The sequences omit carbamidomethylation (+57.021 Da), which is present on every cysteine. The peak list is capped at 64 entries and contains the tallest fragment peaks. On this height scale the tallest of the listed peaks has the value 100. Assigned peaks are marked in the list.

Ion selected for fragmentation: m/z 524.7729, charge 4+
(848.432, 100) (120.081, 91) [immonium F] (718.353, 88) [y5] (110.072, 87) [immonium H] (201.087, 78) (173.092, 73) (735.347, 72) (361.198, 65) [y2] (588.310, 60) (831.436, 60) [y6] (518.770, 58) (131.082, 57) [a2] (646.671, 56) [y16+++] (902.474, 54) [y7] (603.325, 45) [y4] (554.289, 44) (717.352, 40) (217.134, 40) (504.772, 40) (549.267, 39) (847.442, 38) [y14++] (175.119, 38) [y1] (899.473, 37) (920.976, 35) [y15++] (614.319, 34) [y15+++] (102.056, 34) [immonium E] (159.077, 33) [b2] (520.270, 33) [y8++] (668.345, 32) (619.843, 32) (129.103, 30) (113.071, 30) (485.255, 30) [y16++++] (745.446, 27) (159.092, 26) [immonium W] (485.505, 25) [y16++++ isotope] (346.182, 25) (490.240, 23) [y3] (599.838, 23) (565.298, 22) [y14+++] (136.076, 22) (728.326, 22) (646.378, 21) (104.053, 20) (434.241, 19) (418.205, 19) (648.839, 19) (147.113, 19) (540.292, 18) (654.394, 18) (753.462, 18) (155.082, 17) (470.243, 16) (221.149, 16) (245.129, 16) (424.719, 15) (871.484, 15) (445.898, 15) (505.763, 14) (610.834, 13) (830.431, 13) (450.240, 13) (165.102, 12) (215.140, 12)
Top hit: GTPFSQRPSVHALDLEWR
ID confidence: 0.99
Formula: C94H142N28O27 | Intensity explained: 43% | Backbone bonds with an ion: 11 of 17 | Protein: Plexin-B3 (PLXNB3, Q9ULL4) | Position in protein: 1562-1579 | Taxon: Homo sapiens

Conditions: This one is from Homo sapiens. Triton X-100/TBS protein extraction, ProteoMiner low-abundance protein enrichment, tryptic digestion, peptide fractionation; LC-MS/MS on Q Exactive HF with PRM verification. Sample conditions: material: bladder tissue; method: LC-MS/MS, Q Exactive HF. The protease used was trypsin. Fragmentation was carried out by HCD.